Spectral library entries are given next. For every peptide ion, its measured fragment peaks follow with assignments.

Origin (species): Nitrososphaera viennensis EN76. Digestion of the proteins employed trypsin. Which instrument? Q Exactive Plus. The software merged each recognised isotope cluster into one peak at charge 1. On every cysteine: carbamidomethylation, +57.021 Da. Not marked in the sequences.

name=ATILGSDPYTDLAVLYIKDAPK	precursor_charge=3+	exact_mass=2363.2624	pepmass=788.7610
#m/z (Th)	relative abundance (%)	assignment
171.113	4	internal LG
171.829	2
173.092	18	b2
186.086	3
187.145	5	internal TI-CO
197.130	3	internal TI-H2O
199.180	17	internal IL-CO
200.103	4
209.124	2
215.140	4	internal TI
223.236	4
227.175	6	internal IL
233.128	14	internal PY-CO
242.077	3
244.166	25	y2
246.127	14
261.125	6	internal PY
268.166	100	b3-H2O
271.177	5
286.176	16	b3
299.173	18
315.203	15	y3
325.189	5
341.577	3
343.199	3
362.170	3	internal PYT
373.170	7	internal LGSD
430.226	5	y4
435.883	3
477.200	18	internal DPYT
485.343	3
558.324	18	y5
568.347	4
590.284	4	internal PYTDL
671.411	15	y6
704.392	5
760.392	4
834.472	16	y7
842.512	3
947.563	17	y8
983.506	3	y18++
984.023	5
1040.556	13
1046.624	25	y9
1050.561	4
1117.672	26	y10
1118.660	6
1178.614	9
1188.447	3
1230.729	4	y11
1345.761	8	y12
1446.828	16	y13
1706.940	56	y15
Assignment confidence: secure

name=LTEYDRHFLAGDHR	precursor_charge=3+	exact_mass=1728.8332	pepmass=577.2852
#m/z (Th)	relative abundance (%)	assignment
120.081	16	F immonium
131.206	2
142.123	9
152.107	4
171.002	2
175.119	17	y1
187.144	20	a2
215.139	4	b2
216.587	2
221.084	4
222.610	2
228.057	2
239.094	15
285.009	16
299.061	18
312.178	92	y2
337.103	2
355.028	2
355.070	100
418.994	4
450.482	2
464.596	2
517.761	2
554.700	2
554.786	4	y9++
555.261	17	y5
758.852	5
797.405	3	y7-H2O
915.439	3	b7
1204.543	3
1616.767	12	y13
1627.054	3
Assignment confidence: secure